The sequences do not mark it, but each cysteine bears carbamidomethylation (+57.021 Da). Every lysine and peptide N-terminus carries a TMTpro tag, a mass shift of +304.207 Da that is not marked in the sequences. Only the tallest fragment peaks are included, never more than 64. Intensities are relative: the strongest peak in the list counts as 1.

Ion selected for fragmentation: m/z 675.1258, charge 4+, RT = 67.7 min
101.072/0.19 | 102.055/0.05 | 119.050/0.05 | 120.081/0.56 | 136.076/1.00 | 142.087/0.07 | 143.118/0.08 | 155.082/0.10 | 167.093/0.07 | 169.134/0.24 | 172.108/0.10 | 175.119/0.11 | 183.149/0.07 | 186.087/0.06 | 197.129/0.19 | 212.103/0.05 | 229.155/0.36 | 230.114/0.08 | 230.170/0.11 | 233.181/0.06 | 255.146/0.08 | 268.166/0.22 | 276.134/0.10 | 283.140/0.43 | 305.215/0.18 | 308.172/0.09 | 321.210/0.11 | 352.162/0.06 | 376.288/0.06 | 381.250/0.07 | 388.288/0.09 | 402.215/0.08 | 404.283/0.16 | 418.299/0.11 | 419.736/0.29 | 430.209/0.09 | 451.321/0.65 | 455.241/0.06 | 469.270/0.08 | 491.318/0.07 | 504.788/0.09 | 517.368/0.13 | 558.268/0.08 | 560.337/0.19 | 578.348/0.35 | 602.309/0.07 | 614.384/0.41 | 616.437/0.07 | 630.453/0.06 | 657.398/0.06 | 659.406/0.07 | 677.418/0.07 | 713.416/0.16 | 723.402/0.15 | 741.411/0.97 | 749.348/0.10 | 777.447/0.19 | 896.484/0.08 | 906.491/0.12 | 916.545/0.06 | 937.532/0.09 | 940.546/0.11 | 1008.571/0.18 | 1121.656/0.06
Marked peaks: 451.32 [y1+]; 614.38 [y2+]; 777.45 [y3+]; 906.49 [y4+]; 404.28 [b1+]; 491.32 [b2+]; 578.35 [b3+]; 741.41 [b4+]; 937.53 [b6+]; 1008.57 [b7+]; 1121.66 [b8+]; 560.34 [b3-H2O+]; 723.40 [b4-H2O+]; 376.29 [a1+]; 713.42 [a4+]; 155.08 [internal PG]; 169.13 [internal PV-CO]; 186.09 [internal GQ]; 197.13 [internal PV]; 268.17 [internal PVA]; 276.13 [internal QF]; 283.14 [internal PGQ]; 381.25 [internal PVAL]; 430.21 [internal PGQF]; 558.27 [internal PGQFQ]; 101.07 [imm. Q]; 102.06 [imm. E]; 120.08 [imm. F]; 136.08 [imm. Y]; 305.22 [cleaved tag]
First choice: VSSYPVALIPGQFQEYYK
Match confidence: secure, 99%
PTMs: only the fixed ones
Calculated mass: 2696.4711 Da
Error: +1.1 ppm
Bonds covered: 11 of 17
Organism: Homo sapiens

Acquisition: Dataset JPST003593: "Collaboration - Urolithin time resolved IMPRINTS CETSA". Taxon: Homo sapiens. Sample conditions: strain: HEK293; material: cells; fraction: 18. Proteolysis was carried out with trypsin. Note that the data were acquired on Q Exactive with HCD fragmentation.